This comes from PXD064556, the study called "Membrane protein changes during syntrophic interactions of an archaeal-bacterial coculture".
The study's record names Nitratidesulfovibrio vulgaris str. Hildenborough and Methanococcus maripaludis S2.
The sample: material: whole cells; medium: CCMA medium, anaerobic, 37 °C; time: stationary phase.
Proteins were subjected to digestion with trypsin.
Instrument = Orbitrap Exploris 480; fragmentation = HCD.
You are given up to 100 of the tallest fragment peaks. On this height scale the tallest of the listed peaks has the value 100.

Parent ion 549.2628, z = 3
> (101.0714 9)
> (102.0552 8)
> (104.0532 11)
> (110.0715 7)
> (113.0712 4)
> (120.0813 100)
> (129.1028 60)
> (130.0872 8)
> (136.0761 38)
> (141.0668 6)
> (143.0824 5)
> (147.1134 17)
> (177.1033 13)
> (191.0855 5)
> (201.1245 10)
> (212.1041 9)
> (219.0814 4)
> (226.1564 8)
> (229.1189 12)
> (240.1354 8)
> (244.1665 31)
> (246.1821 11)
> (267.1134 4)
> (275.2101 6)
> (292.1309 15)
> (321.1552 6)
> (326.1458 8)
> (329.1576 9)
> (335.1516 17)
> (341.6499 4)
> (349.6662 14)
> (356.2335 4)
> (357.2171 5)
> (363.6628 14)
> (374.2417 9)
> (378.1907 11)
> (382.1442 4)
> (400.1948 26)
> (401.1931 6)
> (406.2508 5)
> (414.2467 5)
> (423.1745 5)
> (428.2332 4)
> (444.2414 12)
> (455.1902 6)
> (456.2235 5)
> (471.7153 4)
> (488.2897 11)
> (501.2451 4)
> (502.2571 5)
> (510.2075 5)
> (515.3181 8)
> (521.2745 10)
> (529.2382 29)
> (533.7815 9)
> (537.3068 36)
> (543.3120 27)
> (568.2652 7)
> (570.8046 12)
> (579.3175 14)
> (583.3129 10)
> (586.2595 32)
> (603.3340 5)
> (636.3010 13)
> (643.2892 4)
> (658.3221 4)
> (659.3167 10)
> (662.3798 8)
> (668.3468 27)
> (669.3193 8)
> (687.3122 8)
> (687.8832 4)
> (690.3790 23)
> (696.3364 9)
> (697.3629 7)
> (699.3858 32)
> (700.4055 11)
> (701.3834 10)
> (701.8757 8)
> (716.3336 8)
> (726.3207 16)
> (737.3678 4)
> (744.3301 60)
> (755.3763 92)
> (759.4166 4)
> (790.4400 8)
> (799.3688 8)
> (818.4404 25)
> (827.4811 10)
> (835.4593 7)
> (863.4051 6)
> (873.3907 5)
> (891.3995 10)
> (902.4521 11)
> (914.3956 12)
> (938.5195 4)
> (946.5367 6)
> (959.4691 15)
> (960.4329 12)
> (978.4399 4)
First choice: RGDAEGTGFSMYQVK
Estimated probability: 0.99
Calculated monoisotopic mass: 1644.7566 Da | Precursor mass error: +6.0 ppm | Explained intensity: 58% | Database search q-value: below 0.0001 | Source protein: High-affinity branched chain amino acid ABC transporter, periplasmic branched chain amino acid-binding protein (DVU_0547, Q72EN0) | Residues: 350-364 | Protein's organism: Nitratidesulfovibrio vulgaris | Observed mass: 1644.767 Da
Assignments:
| m/z | ion |
|---|---|
| 101.0714 | immonium Q |
| 102.0552 | immonium E |
| 104.0532 | immonium M |
| 120.0813 | immonium F |
| 129.1028 | y1-H2O |
| 130.0872 | y1-NH3 |
| 136.0761 | immonium Y |
| 147.1134 | y1 |
| 191.0855 | int(SM-CO) |
| 219.0814 | int(SM) |
| 246.1821 | y2 |
| 292.1309 | int(YQ) |
| 329.1576 | b3 |
| 335.1516 | b7-H2O 2+ |
| 356.2335 | y3-H2O |
| 357.2171 | y3-NH3 |
| 363.6628 | b8-H2O 2+ |
| 374.2417 | y3 |
| 378.1907 | y6 2+ |
| 382.1442 | int(SMY) |
| 400.1948 | b4 |
| 423.1745 | int(MYQ) |
| 501.2451 | a5 |
| 510.2075 | int(SMYQ) |
| 529.2382 | b5 |
| 537.3068 | y4 |
| 586.2595 | b6 |
| 659.3167 | y12 2+ |
| 668.3468 | y5 |
| 687.3122 | b7 |
| 716.3336 | a8 |
| 726.3207 | b8-H2O |
| 737.3678 | y6-H2O |
| 744.3301 | b8 |
| 755.3763 | y6 |
| 863.4051 | a9 |
| 873.3907 | b9-H2O |
| 891.3995 | b9 |
| 902.4521 | y7 |
| 959.4691 | y8 |
| 978.4399 | b10 |
Probably co-isolated: TSHELQKIEVIDYDDMKK/4 at m/z 548.78, with y2 275.2101, b3 326.1458, y3 406.2508, b4 455.1902, y4 521.2745, y5 636.3010, b6 696.3364, y6 799.3688, y7 914.3956